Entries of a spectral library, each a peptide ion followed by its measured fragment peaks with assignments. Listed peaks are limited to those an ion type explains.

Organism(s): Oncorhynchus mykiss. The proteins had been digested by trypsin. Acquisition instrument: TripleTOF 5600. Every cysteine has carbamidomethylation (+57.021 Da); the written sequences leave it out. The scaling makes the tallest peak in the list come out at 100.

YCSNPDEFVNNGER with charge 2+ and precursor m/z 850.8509
* 296.107: 15 = a2
* 324.102: 45 = b2
* 361.179: 22 = y3
* 475.225: 22 = y4
* 589.279: 15 = y5
* 866.304: 15 = b7
* 964.434: 52 = y8
* 1176.513: 100 = y10
* 1377.615: 67 = y12
Confidence: 99%

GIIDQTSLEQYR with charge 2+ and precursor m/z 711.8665
* 229.119: 13 = internal-ID
* 357.178: 10 = internal-IDQ
* 399.219: 8 = b4
* 458.228: 8 = internal-IDQT
* 466.239: 30 = y3
* 595.281: 36 = y4
* 702.849: 8 = parent-H2O++
* 708.372: 23 = y5
* 795.400: 69 = y6
* 879.415: 8 = y7-NH3
* 896.452: 85 = y7
* 1006.513: 8 = y8-H2O
* 1007.498: 20 = y8-NH3
* 1024.502: 33 = y8
* 1121.512: 18 = y9-H2O
* 1139.539: 100 = y9
* 1252.617: 30 = y10
Confidence: 99%

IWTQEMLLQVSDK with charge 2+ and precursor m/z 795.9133
* 272.178: 53 = a2
* 300.171: 29 = b2
* 349.171: 35 = y3
* 689.387: 41 = y6
* 802.464: 53 = y7
* 933.508: 29 = y8
* 1062.541: 47 = y9
* 1190.630: 18 = y10
* 1291.666: 100 = y11
* 1477.737: 17 = y12
Confidence: 99%

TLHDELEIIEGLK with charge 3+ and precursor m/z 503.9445
* 215.137: 6 = b2
* 260.198: 8 = y2
* 300.155: 14 = internal-IEG
* 317.218: 25 = y3
* 336.718: 11 = y6++
* 352.197: 4 = b3
* 382.132: 9 = internal-HDE
* 413.237: 5 = internal-IIEG
* 428.249: 10 = y4-H2O
* 429.231: 4 = y4-NH3
* 446.260: 50 = y4
* 467.217: 13 = b4
* 559.340: 100 = y5
* 578.254: 8 = b5-H2O
* 596.266: 57 = b5
* 672.430: 81 = y6
* 691.338: 9 = b6-H2O
* 709.348: 47 = b6
* 783.458: 16 = y7-H2O
* 801.473: 31 = y7
* 810.396: 6 = a7
* 820.378: 8 = b7-H2O
* 838.387: 91 = b7
* 951.485: 23 = b8
Confidence: 99%

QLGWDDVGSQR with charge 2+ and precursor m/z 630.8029
* 214.158: 20 = a2
* 242.148: 17 = b2
* 299.175: 9 = b3
* 302.113: 11 = internal-WD
* 447.236: 52 = y4
* 468.226: 23 = b4-NH3
* 546.293: 70 = y5
* 582.259: 23 = b5-H2O
* 621.802: 61 = parent-H2O++
* 661.328: 40 = y6
* 697.298: 9 = b6-H2O
* 776.350: 86 = y7
* 962.432: 29 = y8
* 1019.450: 100 = y9
* 1132.526: 9 = y10
Confidence: 99%